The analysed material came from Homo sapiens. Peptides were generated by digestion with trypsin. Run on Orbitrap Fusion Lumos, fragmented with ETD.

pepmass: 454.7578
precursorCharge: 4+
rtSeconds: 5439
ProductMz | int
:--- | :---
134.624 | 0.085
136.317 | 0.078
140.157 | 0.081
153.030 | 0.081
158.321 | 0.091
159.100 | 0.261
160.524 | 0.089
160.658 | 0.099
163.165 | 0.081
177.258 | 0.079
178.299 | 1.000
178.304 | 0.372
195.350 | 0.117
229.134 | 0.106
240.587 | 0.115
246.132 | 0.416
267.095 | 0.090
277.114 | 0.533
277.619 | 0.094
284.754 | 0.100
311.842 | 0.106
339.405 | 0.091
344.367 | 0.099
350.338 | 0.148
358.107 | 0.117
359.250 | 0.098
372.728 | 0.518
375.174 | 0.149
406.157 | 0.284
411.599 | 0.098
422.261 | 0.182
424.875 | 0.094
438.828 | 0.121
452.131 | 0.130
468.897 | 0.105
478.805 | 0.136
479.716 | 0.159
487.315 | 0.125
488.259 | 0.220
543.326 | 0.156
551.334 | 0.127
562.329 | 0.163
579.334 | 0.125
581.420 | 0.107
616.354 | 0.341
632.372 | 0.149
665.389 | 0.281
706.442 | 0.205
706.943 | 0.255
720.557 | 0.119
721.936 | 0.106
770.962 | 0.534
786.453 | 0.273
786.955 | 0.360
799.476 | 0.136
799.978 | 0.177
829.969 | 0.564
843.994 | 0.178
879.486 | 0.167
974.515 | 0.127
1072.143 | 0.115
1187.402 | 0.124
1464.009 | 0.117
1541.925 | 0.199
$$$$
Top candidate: DSGEKVVEIVKKLESR
Est. probability: 0.99
Other possibilities: none in contention
Formula: C78H138N22O27
Error: -4.4 ppm
Cleavages seen: 13 of 15
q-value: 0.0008
Peak identities:
y5 632.372
z1 159.100
z2 246.132
z3 375.174
z4 488.259
z5 616.354
z6^2+ 372.728
z7^2+ 422.261
z8^2+ 478.805
z9^2+ 543.326
z12^2+ 706.442
z13^2+ 770.962
z14^2+ 799.476
z15^3+ 562.329
c3 277.114
c4 406.157
c9 974.515
c12^2+ 665.389
c13^2+ 721.936
c14^2+ 786.453
c15^2+ 829.969
z13+1 1541.925
z12^2+ 13C 706.943
c14^2+ 13C 786.955
z14^2+ 13C 799.978